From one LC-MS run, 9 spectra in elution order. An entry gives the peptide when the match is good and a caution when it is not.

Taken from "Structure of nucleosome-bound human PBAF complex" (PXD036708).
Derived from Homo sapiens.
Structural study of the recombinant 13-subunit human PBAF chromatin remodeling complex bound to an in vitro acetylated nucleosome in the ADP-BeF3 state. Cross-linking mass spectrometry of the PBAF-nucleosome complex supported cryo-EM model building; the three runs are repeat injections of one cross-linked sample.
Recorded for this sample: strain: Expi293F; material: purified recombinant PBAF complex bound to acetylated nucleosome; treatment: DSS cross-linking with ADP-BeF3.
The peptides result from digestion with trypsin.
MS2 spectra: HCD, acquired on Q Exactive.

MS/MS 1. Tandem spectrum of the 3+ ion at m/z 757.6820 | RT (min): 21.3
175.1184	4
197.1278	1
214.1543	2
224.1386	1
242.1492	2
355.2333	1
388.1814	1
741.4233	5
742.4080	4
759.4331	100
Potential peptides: unknown

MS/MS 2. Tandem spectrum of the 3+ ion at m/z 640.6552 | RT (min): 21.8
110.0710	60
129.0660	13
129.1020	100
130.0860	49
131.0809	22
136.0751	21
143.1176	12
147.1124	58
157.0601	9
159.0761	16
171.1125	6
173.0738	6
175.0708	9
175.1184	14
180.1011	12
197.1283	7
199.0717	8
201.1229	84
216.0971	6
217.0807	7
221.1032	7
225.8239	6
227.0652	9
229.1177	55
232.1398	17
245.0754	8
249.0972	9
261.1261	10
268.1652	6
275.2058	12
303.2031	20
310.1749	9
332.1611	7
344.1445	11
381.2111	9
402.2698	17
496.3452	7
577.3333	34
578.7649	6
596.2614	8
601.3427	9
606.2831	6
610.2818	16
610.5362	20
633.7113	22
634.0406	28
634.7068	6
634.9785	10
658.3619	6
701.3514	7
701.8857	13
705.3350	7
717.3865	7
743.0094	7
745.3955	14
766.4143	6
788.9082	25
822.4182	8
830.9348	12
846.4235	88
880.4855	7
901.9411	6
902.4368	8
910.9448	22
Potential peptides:
1) VEDSSSNGQAH[Carbamidomethyl]IHVVGVK - 35%
2) VEDSSSNGQAHIH[Carbamidomethyl]VVGVK - 35%
The site of the modification is ambiguous.
Peak identities under the best match:
imm(H): 110.0710
y1-H2O: 129.1020
y1-NH3: 130.0860
y1: 147.1124
internal SS-H2O: 157.0601
internal SS: 175.0708
a2: 201.1229
internal ED-CO: 217.0807
internal ED-H2O: 227.0652
b2: 229.1177
internal ED: 245.0754
y3: 303.2031
b3: 344.1445
y4: 402.2698
y11++: 601.3427
prec-NH3+++: 634.9785
y12++: 658.3619
y13++: 701.8857
y14++: 745.3955
y15++: 788.9082
y16++: 846.4235
y17-H2O++: 901.9411
y17-NH3++: 902.4368
y17++: 910.9448

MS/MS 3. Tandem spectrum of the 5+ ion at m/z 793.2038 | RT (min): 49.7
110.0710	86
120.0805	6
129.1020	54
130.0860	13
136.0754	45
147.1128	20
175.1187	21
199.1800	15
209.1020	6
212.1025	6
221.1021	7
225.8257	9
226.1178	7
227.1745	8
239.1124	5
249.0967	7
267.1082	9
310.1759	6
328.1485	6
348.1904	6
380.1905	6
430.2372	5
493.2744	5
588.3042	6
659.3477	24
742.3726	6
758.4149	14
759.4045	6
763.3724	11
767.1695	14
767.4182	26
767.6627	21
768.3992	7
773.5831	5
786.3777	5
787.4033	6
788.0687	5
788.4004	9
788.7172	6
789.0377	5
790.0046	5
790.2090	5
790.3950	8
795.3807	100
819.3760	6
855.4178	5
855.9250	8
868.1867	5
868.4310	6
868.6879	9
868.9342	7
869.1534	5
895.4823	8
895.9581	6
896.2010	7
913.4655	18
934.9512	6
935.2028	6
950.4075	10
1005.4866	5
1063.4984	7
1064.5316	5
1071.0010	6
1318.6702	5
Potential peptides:
1) LIEHPS[Dehydrated]SSHQM[Oxidation]LSEIRPQAIEQVQTQTHVASAPASR - 5%
2) LIEHPSS[Dehydrated]SHQM[Oxidation]LSEIRPQAIEQVQTQTHVASAPASR - 5%
3) LIEHPSSS[Dehydrated]HQM[Oxidation]LSEIRPQAIEQVQTQTHVASAPASR - 5%
4) LIEHPSSSHQM[Oxidation]LS[Dehydrated]EIRPQAIEQVQTQTHVASAPASR - 5%
The site of the modification is ambiguous.
Peak identities under the best match:
imm(H): 110.0710
y1: 175.1187
a2: 199.1800
b2: 227.1745
internal IEH: 380.1905
y4: 430.2372
b4: 493.2744
y6: 588.3042
b6: 659.3477
y8: 758.4149
y16++: 855.4178
y16++ isotope: 855.9250
y9: 895.4823
b16-H2O++: 913.4655

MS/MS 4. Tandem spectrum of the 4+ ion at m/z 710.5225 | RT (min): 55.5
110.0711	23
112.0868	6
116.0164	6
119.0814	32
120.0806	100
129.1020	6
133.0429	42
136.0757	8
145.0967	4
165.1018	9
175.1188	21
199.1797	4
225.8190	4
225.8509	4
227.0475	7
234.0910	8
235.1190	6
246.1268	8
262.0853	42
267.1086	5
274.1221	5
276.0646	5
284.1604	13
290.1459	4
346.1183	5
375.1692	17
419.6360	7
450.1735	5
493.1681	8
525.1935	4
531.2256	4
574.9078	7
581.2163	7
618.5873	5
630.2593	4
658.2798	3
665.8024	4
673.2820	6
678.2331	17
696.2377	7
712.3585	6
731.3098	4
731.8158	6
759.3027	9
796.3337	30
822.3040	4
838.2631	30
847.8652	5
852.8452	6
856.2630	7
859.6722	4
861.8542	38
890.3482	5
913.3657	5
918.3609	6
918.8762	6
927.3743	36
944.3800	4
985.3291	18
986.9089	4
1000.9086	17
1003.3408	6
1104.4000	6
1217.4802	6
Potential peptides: unassigned

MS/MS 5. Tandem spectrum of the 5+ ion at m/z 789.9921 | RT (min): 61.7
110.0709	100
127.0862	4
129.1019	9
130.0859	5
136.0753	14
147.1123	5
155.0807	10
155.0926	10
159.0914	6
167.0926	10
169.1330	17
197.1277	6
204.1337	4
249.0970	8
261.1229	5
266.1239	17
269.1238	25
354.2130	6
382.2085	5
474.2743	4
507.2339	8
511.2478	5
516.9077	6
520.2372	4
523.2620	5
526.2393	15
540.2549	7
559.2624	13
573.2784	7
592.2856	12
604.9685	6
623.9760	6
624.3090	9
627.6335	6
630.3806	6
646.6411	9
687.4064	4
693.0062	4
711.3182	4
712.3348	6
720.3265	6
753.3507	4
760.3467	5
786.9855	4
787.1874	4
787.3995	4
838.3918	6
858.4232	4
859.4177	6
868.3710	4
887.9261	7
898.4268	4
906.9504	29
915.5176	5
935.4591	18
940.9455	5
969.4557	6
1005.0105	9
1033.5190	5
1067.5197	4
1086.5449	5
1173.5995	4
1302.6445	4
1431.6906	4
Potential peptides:
1) HQGTVTEDK[Carbamidomethyl]NNASHVVYPVPGNLEEEEWVRPVMK - 30%
Peak identities:
imm(H): 110.0709
internal PG-CO: 127.0862
y1-H2O: 129.1019
y1-NH3: 130.0859
imm(Y): 136.0753
y1: 147.1123
internal PG: 155.0807
imm(W): 159.0914
internal PV-CO: 169.1330
internal PV: 197.1277
b2-NH3: 249.0970
y2-NH3: 261.1229
b2: 266.1239
internal PGN: 269.1238
internal PGNL: 382.2085
y4: 474.2743
internal PGNLE: 511.2478
b5: 523.2620
b14+++: 526.2393
b15+++: 559.2624
b16+++: 592.2856
y15+++: 604.9685
b6: 624.3090
y5: 630.3806
b17+++: 646.6411
b13-H2O++: 711.3182
b13++: 720.3265
b7: 753.3507
b15++: 838.3918
y14++: 858.4232
b8: 868.3710
b16++: 887.9261
y15++: 906.9504
y7: 915.5176
b17++: 969.4557
y17++: 1005.0105
b19++: 1067.5197
y18++: 1086.5449
y9: 1173.5995
y10: 1302.6445
y11: 1431.6906

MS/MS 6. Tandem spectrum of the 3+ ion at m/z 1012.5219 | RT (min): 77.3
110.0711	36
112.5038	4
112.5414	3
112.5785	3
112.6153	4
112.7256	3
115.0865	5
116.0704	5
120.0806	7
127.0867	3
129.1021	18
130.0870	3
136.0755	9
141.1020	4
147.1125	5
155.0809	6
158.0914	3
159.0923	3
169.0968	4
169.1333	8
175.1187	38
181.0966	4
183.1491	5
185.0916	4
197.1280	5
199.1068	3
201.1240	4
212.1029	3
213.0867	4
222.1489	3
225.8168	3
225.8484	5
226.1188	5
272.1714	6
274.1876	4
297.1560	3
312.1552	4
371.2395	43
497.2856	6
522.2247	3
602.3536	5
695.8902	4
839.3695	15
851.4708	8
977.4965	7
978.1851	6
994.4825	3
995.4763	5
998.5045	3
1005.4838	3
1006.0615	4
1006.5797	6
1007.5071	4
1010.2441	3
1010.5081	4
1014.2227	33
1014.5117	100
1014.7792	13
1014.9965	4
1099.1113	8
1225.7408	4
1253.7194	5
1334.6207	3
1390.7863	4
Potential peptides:
1) RKPDGTTTLGLLHPVDPIVGEPGYC[Trioxidation]PVR - 40%
Peak identities:
imm(H): 110.0711
imm(Y): 136.0755
y1-NH3: 158.0914
y1: 175.1187
y2: 274.1876
internal PVD: 312.1552
y3: 371.2395
b4: 497.2856
y4: 522.2247
b13++: 695.8902
y7: 839.3695
b16++: 851.4708
b19++: 1006.0615
b10-NH3: 1010.5081
b21++: 1099.1113
b12: 1253.7194
y12: 1334.6207
b13: 1390.7863

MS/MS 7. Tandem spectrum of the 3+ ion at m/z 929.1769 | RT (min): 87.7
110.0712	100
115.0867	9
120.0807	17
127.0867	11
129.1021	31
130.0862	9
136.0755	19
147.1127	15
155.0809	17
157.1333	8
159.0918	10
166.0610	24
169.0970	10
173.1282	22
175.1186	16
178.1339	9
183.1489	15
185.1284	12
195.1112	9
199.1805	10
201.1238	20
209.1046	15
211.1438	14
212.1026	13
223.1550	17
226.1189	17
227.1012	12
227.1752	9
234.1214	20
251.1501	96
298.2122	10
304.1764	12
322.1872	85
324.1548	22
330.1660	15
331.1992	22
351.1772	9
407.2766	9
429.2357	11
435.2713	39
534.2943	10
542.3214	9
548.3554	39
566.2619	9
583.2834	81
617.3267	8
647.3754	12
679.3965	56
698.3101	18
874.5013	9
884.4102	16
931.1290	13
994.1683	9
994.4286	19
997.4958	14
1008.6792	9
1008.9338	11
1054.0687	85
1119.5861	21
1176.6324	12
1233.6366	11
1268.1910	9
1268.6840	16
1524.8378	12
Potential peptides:
1) LHALLMPPEPIIINHVISVDPND[Dehydrated]QK - 35%
Peak identities:
imm(H): 110.0712
y1-H2O: 129.1021
y1-NH3: 130.0862
y1: 147.1127
internal AL-CO: 157.1333
internal IS-CO: 173.1282
internal PI-CO: 183.1489
internal AL: 185.1284
internal PP: 195.1112
internal LL-CO: 199.1805
internal IS: 201.1238
internal HA: 209.1046
internal PI: 211.1438
internal PN: 212.1026
a2: 223.1550
internal PE: 227.1012
internal LL: 227.1752
b2: 251.1501
internal ALL: 298.2122
b3-H2O: 304.1764
b3: 322.1872
internal PPE: 324.1548
b6-H2O++: 331.1992
internal NHV: 351.1772
a4: 407.2766
b4: 435.2713
internal PPEPI: 534.2943
b5: 548.3554
y5-NH3: 566.2619
y5: 583.2834
internal PPEPII: 647.3754
b6: 679.3965
y6: 698.3101
y8: 884.4102
y9: 997.4958
y19++: 1054.0687
y20++: 1119.5861
y23++: 1268.1910
y23++ isotope: 1268.6840

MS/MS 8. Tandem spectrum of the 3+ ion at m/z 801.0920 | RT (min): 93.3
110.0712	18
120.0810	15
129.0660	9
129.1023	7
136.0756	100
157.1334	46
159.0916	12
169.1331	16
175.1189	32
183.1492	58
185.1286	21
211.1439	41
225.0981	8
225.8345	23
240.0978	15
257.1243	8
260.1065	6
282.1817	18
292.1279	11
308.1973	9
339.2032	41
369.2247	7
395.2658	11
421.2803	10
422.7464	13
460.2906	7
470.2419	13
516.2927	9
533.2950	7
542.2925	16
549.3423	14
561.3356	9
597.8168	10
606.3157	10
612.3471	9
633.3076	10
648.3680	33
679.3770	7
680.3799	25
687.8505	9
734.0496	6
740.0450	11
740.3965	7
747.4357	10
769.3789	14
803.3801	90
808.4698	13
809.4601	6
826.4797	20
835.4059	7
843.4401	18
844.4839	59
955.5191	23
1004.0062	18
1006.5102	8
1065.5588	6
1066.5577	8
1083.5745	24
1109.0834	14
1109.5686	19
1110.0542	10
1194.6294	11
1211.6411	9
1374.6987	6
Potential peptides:
1) AIPLPIQMYYQQQ[Ammonia-loss]PVSTSVVR - 55%
2) AIPLPIQMYYQQ[Ammonia-loss]QPVSTSVVR - 20%
The site of the modification is ambiguous.
Peak identities under the best match:
imm(Y): 136.0756
a2: 157.1334
y1: 175.1189
internal IP-CO: 183.1492
b2: 185.1286
internal IP: 211.1439
internal QQ[Ammonia-loss]: 240.0978
internal QQ: 257.1243
internal QM: 260.1065
b3: 282.1817
internal YQ: 292.1279
internal PLP: 308.1973
internal PIQ: 339.2032
b4: 395.2658
internal IPLP: 421.2803
y8++: 422.7464
y4: 460.2906
internal PIQM: 470.2419
y10-H2O++: 533.2950
y10++: 542.2925
internal PLPIQ: 549.3423
y5: 561.3356
y11-NH3++: 597.8168
y11++: 606.3157
internal PIQMY: 633.3076
y6: 648.3680
internal PLPIQM: 680.3799
y12++: 687.8505
y7: 747.4357
y13++: 769.3789
y8-H2O: 826.4797
y8: 844.4839
y9: 955.5191
y17++: 1004.0062
y10-H2O: 1065.5588
y10-NH3: 1066.5577
y10: 1083.5745
y19++: 1109.0834
y11: 1211.6411
y12: 1374.6987

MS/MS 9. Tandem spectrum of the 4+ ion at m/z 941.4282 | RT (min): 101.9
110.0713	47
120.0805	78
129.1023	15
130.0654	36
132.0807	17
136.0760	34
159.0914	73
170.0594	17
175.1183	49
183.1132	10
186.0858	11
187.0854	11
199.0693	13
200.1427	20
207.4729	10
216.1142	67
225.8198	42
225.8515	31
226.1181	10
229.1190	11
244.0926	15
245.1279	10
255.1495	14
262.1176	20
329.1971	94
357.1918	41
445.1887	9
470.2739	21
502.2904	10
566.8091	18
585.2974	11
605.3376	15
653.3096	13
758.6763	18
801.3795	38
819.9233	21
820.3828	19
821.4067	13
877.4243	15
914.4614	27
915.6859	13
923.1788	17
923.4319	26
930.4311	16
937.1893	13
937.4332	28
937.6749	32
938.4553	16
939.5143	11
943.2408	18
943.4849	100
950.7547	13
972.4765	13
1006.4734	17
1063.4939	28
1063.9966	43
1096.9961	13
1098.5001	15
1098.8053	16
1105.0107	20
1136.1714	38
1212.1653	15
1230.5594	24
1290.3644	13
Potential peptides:
1) [Carbamidomethyl]-WILDTDIFNEWM[Oxidation]NEEDYEVDENRKPVSFR - 70%
Peak identities:
imm(F): 120.0805
imm(Y): 136.0760
imm(W): 159.0914
y1: 175.1183
a1: 216.1142
internal LD: 229.1190
internal NE: 244.0926
internal FN: 262.1176
a2: 329.1971
b2: 357.1918
internal LDTD: 445.1887
b3: 470.2739
y8++: 502.2904
y9++: 566.8091
b4: 585.2974
y5: 605.3376
b6: 801.3795
y13++: 819.9233
y19+++: 820.3828
y14++: 877.4243
b7: 914.4614
prec-NH3++++: 937.1893
prec-NH3++++ isotope: 937.4332
y16++: 1006.4734
y17++: 1063.4939
y17++ isotope: 1063.9966
y26+++: 1098.5001
y27+++: 1136.1714